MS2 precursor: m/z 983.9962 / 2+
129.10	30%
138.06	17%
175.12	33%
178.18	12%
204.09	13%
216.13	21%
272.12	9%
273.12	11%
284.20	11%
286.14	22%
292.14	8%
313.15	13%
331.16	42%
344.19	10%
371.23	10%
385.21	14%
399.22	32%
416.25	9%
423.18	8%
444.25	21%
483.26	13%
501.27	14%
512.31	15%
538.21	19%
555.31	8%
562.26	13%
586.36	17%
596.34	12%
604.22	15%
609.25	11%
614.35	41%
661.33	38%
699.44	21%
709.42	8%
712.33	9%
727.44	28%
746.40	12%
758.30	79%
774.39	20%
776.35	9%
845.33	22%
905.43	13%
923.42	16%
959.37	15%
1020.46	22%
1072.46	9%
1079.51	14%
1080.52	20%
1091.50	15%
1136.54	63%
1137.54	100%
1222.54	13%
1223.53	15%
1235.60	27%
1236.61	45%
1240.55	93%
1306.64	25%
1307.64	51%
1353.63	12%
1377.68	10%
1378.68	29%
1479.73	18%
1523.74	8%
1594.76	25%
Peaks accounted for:
216.13	b2
284.20	int. IGL
286.14	int. DIG
292.14	int. PGH
313.15	b3-H2O
331.16	b3
399.22	int. DIGL
416.25	a4
423.18	int. PGHM
444.25	b4
483.26	b5-H2O
501.27	b5
538.21	int. PGHMD
586.36	a6
596.34	b6-H2O
604.22	y5
609.25	int. PGHMDA
614.35	b6
699.44	a7
709.42	b7-H2O
727.44	b7
758.30	y7
845.33	y8
959.37	y9
1072.46	y10
1222.54	y12-H2O
1223.53	y12-NH3
1240.55	y12
1353.63	y13
1523.74	y15
What it could be:
1. SKDIGLIPAINSPGHMDAM (confident)
PTMs: none
Calculated mass: 1965.9652 Da
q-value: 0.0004
Termini: one end was not made by the enzyme

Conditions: Proteins were proteolysed with trypsin. Instrument: Orbitrap Fusion Lumos, HCD.